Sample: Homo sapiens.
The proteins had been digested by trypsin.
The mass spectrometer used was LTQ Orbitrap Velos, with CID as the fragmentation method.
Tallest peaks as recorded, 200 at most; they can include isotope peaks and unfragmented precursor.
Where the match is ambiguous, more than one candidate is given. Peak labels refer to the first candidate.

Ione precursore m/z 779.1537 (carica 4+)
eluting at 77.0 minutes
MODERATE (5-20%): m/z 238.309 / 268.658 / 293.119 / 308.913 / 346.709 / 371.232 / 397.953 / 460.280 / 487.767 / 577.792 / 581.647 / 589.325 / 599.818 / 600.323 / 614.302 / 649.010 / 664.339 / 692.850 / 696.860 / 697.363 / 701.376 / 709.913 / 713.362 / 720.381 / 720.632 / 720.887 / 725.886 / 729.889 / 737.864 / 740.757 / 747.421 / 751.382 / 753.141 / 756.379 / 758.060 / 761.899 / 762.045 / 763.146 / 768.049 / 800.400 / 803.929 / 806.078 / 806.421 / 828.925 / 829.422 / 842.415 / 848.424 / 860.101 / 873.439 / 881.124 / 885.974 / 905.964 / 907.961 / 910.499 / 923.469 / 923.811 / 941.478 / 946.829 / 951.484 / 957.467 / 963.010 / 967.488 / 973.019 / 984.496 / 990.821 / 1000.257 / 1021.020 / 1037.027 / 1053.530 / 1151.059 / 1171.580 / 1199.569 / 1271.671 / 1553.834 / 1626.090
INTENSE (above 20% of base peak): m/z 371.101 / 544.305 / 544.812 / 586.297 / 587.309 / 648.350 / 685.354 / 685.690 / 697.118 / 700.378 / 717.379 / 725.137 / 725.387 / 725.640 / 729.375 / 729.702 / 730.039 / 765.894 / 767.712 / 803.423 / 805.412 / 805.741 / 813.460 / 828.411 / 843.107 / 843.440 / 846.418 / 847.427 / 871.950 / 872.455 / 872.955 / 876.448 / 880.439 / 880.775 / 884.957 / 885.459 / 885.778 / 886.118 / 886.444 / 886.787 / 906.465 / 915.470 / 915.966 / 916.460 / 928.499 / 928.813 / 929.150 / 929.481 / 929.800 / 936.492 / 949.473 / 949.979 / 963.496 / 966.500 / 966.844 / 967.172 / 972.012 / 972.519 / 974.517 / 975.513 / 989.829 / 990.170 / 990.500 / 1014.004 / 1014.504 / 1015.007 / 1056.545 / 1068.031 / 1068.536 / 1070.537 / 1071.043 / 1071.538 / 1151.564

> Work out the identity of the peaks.
y4 at 460.280; y5 +E at 589.325; y6 +Q at 717.379; y7 +E at 846.418; y8 +K at 974.517; y8^2 at 487.767; y9^2 +I at 544.305; y12^2 +LEE at 729.889; y13^2 +F at 803.423; y14^2 +H at 871.950; y14^3 at 581.647; y15^2 +S at 915.470; y16^2 +L at 972.012; y16^3 at 648.350; y18^3 +NE at 729.375; y19^2 +N[+0.9840] at 1151.059; y19^3 at 767.712; y20^3 +I at 805.412; y21^3 +L at 843.107; y22^3 +E at 886.118; y23^3 +K at 928.813; y23^4 at 696.860; y24^3 +L at 966.500; y24^4 at 725.137; b5 at 587.309; b6 +L at 700.378; b7 +I at 813.460; b8 +N[+0.9840] at 928.499; b10 +NE at 1171.580; b10^2 at 586.297; b14^2 at 828.411; b15^2 +L at 884.957; b16^2 +E at 949.473; b17^2 +E at 1014.004; b18^2 +I at 1070.537; b21^3 +KEQ at 842.415; b22^3 +E at 885.459; b24^3 +VV at 951.484; b25^3 +D at 989.829; y10-H2O^2 at 599.818; y11-H2O^2 at 664.339; y15-H2O^2 at 906.465; y16-H2O^2 at 963.010; y16-NH3^2 at 963.496; b8-H2O at 910.499; b10-NH3^2 at 577.792; b15-NH3^2 at 876.448; int(ELK) at 371.232; y10-H2O^2 isotope at 600.323; b6 isotope at 701.376; y24^4 isotope at 725.387; y24^4 2nd isotope at 725.640; y24^4 3rd isotope at 725.886; y19^3 isotope at 768.049; y13^2 isotope at 803.929; y20^3 isotope at 805.741; y20^3 2nd isotope at 806.078; y21^3 isotope at 843.440; y7 isotope at 847.427; y7 2nd isotope at 848.424; y14^2 isotope at 872.455; y14^2 2nd isotope at 872.955; y15^2 isotope at 915.966; y15^2 2nd isotope at 916.460; y23^3 isotope at 929.150; y23^3 2nd isotope at 929.481; b16^2 isotope at 949.979; y16^2 isotope at 972.519; y16^2 2nd isotope at 973.019; y8 isotope at 975.513; b25^3 isotope at 990.170; b25^3 2nd isotope at 990.500; b17^2 isotope at 1014.504; b17^2 2nd isotope at 1015.007; b18^2 isotope at 1071.043; b18^2 2nd isotope at 1071.538; y19^2 isotope at 1151.564

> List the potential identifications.
SELKELIN[+0.9840]NELSHFLEEIKEQEVVDK
Probability correct: 0.95